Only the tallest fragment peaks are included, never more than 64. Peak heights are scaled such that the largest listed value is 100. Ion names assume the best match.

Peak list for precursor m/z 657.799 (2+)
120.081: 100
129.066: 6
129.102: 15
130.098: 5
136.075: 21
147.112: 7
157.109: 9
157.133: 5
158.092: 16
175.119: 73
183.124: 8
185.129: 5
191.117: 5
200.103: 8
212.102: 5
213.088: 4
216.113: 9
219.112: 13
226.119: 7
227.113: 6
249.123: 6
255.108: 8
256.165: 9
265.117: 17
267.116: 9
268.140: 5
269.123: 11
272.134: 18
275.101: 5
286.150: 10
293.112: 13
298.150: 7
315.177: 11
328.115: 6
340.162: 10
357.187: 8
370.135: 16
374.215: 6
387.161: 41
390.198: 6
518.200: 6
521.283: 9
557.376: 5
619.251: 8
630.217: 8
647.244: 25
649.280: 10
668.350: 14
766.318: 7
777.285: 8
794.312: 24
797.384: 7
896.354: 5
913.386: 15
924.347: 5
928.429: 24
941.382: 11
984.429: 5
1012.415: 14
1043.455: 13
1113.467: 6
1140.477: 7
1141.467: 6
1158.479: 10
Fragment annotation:
175.12: y1
374.22: y3
521.28: y4
668.35: y5
797.38: y6
928.43: y7
1043.46: y8
1158.48: y9
272.13: b2
387.16: b3
518.20: b4
647.24: b5
794.31: b6
941.38: b7
1012.42: b8
1140.48: b9
157.11: y1-H2O
158.09: y1-NH3
286.15: y2-NH3
357.19: y3-NH3
390.20: y6-H2O 2+
1141.47: y9-NH3
255.11: b2-NH3
370.14: b3-NH3
630.22: b5-NH3
777.29: b6-NH3
924.35: b7-NH3
619.25: a5
766.32: a6
913.39: a7
649.28: parent-NH3 2+
191.12: FA-CO internal
200.10: AQ internal
219.11: FA internal
120.08: imm. F
Plausible peptides:
1. RDDMEFFAQR	near certain, 99%
Molecular formula: C56H83N17O18S
Matched intensity: 71%
Bond coverage: 9 of 9
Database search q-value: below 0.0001
Protein: Asparagine--tRNA ligase (asnS, B4EVB9)
Residues: 282-291
Order taken from the database: none

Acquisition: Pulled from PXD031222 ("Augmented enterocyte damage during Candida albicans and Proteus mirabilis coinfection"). The study's record names Candida albicans and Proteus mirabilis HI4320. Recorded for this sample: strain: HI4320; medium: KBM cell culture medium; treatment: none (unconditioned medium); time: 5 h. Peptides were produced with trypsin as the protease. Mass spectrometer used: Q Exactive HF.